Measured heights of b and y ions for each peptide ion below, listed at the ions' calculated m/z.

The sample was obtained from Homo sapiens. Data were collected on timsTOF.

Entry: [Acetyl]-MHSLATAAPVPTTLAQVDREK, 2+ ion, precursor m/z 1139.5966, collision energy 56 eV
398.149 0.90 (b3)
511.233 0.90 (b4)
582.270 0.89 (b5)
683.318 0.84 (b6)
825.392 0.56 (b8)
1021.514 1.00 (b10)

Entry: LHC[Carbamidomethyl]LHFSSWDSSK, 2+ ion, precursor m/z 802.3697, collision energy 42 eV
321.177 0.59 (y3)
411.181 0.60 (b3)
436.204 0.28 (y4)
524.265 0.82 (b4)
661.324 0.60 (b5)
796.347 0.92 (y7)
808.392 1.00 (b6)
943.416 0.46 (y8)
982.456 0.85 (b8)
1193.559 0.84 (y10)

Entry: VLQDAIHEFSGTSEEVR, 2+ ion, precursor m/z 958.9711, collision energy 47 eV
403.230 0.72 (y3)
527.282 0.98 (b5)
619.305 0.58 (y5)
640.366 0.47 (b6)
777.374 0.31 (y7)
777.425 0.27 (b7)
864.406 0.70 (y8)
906.468 0.70 (b8)
1011.474 0.42 (y9)
1053.536 1.00 (b9)
1140.517 0.26 (y10)
1140.568 0.52 (b10)
1277.576 0.64 (y11)
1390.660 0.64 (y12)
1461.697 0.37 (y13)

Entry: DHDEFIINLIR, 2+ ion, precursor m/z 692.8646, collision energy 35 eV
253.093 0.54 (b2)
368.120 0.86 (b3)
497.163 0.66 (b4)
515.330 0.45 (y4)
628.414 0.42 (y5)
644.231 0.28 (b5)
741.498 0.34 (y6)
757.315 0.37 (b6)
888.567 1.00 (y7)
984.442 0.26 (b8)
1017.609 0.19 (y8)
1132.636 0.65 (y9)

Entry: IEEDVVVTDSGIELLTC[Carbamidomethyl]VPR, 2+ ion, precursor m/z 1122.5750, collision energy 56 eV
243.134 0.52 (b2)
272.172 0.42 (y2)
371.240 0.29 (y3)
372.177 0.50 (b3)
487.203 0.29 (b4)
531.271 0.29 (y4)
586.272 0.95 (b5)
632.318 0.61 (y5)
685.340 0.64 (b6)
745.403 0.70 (y6)
858.487 0.58 (y7)
885.456 0.72 (b8)
987.529 0.50 (y8)
1000.483 0.59 (b9)
1087.515 0.49 (b10)
1144.537 0.50 (b11)
1157.635 0.43 (y10)
1244.667 0.55 (y11)
1359.694 0.21 (y12)
1460.741 1.00 (y13)
1559.810 0.93 (y14)

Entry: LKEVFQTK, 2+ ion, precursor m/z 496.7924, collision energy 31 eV
248.160 0.36 (y2)
371.229 0.44 (b3)
523.287 0.36 (y4)
622.356 0.26 (y5)
745.424 0.09 (b6)
751.398 1.00 (y6)
879.493 0.84 (y7)

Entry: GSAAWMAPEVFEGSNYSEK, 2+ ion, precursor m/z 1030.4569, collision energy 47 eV
363.187 0.72 (y3)
473.214 0.85 (b5)
604.255 0.88 (b6)
640.294 0.56 (y5)
675.292 0.90 (b7)
727.326 0.74 (y6)
784.347 0.68 (y7)
1000.456 0.75 (b10)
1060.458 0.68 (y9)
1147.524 0.86 (b11)
1159.527 1.00 (y10)
1385.622 0.97 (y12)
1456.659 0.75 (y13)
1587.700 0.14 (y14)

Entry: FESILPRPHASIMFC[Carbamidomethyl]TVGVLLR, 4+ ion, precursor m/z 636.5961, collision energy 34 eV
364.150 0.35 (b3)
401.287 0.23 (y3)
477.234 0.23 (b4)
500.355 0.21 (y4)
557.377 1.00 (y5)
590.318 0.20 (b5)
618.330 0.48 (b11^2)
656.445 0.28 (y6)
674.872 0.25 (b12^2)
740.392 0.26 (b13^2)
757.493 0.28 (y7)
813.927 0.19 (b14^2)
917.524 0.25 (y8)
977.529 0.27 (y17^2)
1064.592 0.21 (y9)
1148.621 0.03 (b10)

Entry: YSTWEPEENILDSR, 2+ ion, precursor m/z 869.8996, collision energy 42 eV
352.150 1.00 (b3)
538.230 0.61 (b4)
667.272 0.44 (b5)
717.389 0.44 (y6)
764.325 0.50 (b6)
846.432 0.27 (y7)
893.368 0.37 (b7)
1072.527 0.60 (y9)
1201.570 0.56 (y10)
1249.537 0.41 (b10)
1387.649 0.27 (y11)

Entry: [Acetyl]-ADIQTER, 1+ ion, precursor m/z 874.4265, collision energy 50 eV
342.166 0.69 (b3)
405.209 1.00 (y3)
470.225 0.68 (b4)
571.272 0.98 (b5)
646.352 0.64 (y5)

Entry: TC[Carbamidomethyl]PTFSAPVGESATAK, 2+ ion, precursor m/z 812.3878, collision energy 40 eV
663.331 0.63 (y7)
762.399 0.37 (y8)
765.324 0.63 (b7)
859.452 0.14 (y9)
862.376 0.87 (b8)
1017.521 0.24 (y11)
1362.690 1.00 (y14)